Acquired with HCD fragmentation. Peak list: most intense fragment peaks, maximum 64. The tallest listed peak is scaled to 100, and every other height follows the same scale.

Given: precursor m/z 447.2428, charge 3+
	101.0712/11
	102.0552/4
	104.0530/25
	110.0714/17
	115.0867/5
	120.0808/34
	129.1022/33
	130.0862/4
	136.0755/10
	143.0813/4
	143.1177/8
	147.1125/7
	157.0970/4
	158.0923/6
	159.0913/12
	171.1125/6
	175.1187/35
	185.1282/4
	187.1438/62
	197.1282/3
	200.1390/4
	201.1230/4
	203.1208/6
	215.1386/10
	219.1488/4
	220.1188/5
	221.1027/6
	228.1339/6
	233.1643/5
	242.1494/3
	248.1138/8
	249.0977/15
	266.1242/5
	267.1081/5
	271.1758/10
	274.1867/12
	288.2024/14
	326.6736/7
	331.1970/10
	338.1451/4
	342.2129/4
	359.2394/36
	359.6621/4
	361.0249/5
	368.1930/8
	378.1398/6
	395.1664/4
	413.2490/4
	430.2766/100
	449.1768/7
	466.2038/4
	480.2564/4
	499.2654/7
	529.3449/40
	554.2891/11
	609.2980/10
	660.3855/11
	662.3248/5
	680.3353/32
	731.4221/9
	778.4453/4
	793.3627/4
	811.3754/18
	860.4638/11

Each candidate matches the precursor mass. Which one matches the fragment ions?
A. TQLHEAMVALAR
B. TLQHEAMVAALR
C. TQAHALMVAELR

Choose B, TLQHEAMVAALR. Count the b and y ions that match: 12 for A, 14 for B and 2 for C.

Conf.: 0.99
Ions assigned: {"175.1187": "y1", "288.2024": "y2", "359.2394": "y3", "430.2766": "y4", "529.3449": "y5", "660.3855": "y6", "731.4221": "y7", "860.4638": "y8", "499.2654": "y9^2", "215.1386": "b2", "480.2564": "b4", "609.2980": "b5", "680.3353": "b6", "811.3754": "b7", "158.0923": "y1-NH3", "271.1758": "y2-NH3", "342.2129": "y3-NH3", "413.2490": "y4-NH3", "554.2891": "y10-H2O^2", "197.1282": "b2-H2O", "662.3248": "b6-H2O", "793.3627": "b7-H2O", "187.1438": "a2", "115.0867": "internal AA-CO", "143.0813": "internal AA", "143.1177": "internal VA-CO", "171.1125": "internal VA", "185.1282": "internal AL", "242.1494": "internal LQ", "249.0977": "internal HE-H2O", "266.1242": "internal QH", "267.1081": "internal HE", "338.1451": "internal HEA", "395.1664": "internal QHE", "466.2038": "internal QHEA", "101.0712": "Imm-Q", "102.0552": "Imm-E", "104.0530": "Imm-M", "110.0714": "Imm-H"}